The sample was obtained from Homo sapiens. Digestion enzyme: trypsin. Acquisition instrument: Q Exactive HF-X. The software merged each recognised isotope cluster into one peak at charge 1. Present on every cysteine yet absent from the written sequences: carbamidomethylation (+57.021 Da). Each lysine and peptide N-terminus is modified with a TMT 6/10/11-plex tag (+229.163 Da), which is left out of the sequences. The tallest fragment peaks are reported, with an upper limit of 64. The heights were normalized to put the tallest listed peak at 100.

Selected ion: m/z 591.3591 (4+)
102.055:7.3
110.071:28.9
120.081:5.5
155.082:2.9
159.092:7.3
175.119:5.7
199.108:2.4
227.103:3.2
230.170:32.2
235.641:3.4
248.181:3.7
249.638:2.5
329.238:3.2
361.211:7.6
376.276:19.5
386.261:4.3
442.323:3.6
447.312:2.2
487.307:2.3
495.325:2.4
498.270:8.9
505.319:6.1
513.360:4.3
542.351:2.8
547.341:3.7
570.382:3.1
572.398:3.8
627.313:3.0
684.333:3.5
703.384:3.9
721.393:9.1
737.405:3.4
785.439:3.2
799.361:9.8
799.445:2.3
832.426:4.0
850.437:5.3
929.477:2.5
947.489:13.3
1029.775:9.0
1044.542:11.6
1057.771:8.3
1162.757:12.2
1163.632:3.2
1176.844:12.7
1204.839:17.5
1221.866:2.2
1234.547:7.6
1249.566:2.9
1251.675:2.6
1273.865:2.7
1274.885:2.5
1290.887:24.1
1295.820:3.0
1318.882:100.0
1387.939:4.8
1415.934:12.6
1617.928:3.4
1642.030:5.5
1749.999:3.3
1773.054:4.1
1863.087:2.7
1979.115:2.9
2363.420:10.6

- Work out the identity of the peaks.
  y(1) +K = 376.276; y(2) +E = 505.319; y(4) +ES = 721.393; y(5) +E = 850.437; y(6) +P = 947.489; y(7) +P = 1044.542; b(3) +KKL = 1057.771; b(4) +F = 1204.839; b(5) +N = 1318.882; b(6) +P = 1415.934; b(8) +PE = 1642.030; y(2)-H2O = 487.307; y(4)-H2O = 703.384; y(5)-H2O = 832.426; y(6)-H2O = 929.477; a(3) = 1029.775; a(4) = 1176.844; a(5) = 1290.887; a(6) = 1387.939; internal PE-CO = 199.108; internal PE = 227.103; immonium E = 102.055; immonium F = 120.081; tag ion = 230.170

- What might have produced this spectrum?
  1. KKLFNPPEESEK | 99%

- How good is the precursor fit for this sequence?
  The theoretical m/z is 591.3593, which gives an error of -0.3 ppm.

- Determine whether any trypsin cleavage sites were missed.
  2 missed: after K1 and K2.

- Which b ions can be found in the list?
  b3, b4, b5, b6 and b8.